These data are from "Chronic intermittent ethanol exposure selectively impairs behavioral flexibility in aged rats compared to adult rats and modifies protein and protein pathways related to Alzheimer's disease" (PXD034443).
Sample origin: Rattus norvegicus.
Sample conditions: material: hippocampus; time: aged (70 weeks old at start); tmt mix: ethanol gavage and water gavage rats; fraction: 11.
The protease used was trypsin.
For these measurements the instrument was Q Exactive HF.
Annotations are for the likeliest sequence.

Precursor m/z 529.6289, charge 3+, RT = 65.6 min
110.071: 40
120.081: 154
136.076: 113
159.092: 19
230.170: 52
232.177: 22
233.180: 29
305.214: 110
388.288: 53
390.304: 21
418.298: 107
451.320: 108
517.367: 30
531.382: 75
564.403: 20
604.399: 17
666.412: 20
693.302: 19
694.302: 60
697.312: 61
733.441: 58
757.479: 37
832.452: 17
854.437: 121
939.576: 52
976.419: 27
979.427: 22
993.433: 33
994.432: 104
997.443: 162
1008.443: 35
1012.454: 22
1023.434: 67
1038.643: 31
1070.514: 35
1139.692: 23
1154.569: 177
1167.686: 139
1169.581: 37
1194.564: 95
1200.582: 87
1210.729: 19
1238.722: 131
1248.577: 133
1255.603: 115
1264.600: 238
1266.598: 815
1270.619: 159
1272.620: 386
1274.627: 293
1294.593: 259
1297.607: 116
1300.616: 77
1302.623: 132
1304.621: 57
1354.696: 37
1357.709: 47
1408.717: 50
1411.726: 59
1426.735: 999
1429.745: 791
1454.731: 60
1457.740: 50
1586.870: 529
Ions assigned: y1 +K[+304.2071] (451.320), y4 +YMS (832.452), y6 +SE[+21.9819] (1070.514), y7 +V (1169.581), b1 +[+304.2071]-L (418.298), b2 +V (517.367), b3 +S (604.399), a1 (390.304), p (1586.870), Imm-Y (136.076), tag ion (305.214)
ID: [+304.2071]-LVSEYMSK[+304.2071] with a sodium ion in place of a proton (+21.982 Da); the site is not settled [uncertain, 40%]; else another sequence or form [uncertain, 60%]
Precursor neutral mass: 1585.865 Da